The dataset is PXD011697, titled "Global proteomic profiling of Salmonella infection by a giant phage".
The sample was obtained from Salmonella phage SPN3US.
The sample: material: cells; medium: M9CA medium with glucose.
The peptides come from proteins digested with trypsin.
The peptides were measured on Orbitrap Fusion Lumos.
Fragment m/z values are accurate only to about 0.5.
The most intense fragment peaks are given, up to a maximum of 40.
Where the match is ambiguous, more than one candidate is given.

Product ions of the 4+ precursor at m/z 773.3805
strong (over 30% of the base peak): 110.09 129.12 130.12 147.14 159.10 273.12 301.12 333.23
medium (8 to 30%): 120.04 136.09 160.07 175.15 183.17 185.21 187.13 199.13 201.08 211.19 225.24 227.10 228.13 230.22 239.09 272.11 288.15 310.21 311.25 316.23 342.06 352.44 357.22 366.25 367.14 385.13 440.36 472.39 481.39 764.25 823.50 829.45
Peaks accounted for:
m/z 147.14: y1 +K
m/z 333.23: y2 +W
m/z 301.12: b2 +HY
m/z 481.39: b7(2+)
m/z 823.50: b13(2+)
m/z 129.12: y1-H2O
m/z 316.23: y2-NH3
m/z 273.12: a2
m/z 110.09: imm H
m/z 120.04: imm F
m/z 136.09: imm Y
m/z 159.10: imm W
Top candidate: HYM(ox)FHTKPEDLTETERQEITAALWK (fairly confident, 90%)
Precursor mass error: +0.4 ppm | Share of listed intensity explained: 51% | Bond coverage: 5 of 24 | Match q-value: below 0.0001 | Residues whose order the peaks leave open: H1-Y2, M3-K7, P8-E13, T14-L23